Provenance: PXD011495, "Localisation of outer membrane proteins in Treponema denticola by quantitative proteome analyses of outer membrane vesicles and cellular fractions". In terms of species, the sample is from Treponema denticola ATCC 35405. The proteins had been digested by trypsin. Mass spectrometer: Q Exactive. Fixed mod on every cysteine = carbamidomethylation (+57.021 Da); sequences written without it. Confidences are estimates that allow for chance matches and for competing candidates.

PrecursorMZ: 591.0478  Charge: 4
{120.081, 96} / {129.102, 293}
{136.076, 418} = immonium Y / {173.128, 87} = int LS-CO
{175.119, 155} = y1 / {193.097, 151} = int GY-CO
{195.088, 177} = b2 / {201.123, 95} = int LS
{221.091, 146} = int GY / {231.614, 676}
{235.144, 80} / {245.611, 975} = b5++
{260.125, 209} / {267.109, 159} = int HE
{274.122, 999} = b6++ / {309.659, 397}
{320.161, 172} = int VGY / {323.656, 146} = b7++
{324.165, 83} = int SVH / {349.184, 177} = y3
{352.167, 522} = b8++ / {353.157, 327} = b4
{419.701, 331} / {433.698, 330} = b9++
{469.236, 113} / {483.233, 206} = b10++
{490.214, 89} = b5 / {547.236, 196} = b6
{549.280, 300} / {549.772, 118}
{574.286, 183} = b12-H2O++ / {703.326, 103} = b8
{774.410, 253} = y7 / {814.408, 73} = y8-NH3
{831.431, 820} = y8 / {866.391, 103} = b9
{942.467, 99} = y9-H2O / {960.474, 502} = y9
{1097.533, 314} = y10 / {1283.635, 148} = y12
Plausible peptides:
1. HGTGHGVGYVLSVHEGPQSISSR - almost certain
Monoisotopic mass: 2360.1622 Da
Mass error: -0.0 ppm
Matched intensity: 76%
Cleavages seen: 15 of 22
Measured neutral mass: 2360.162 Da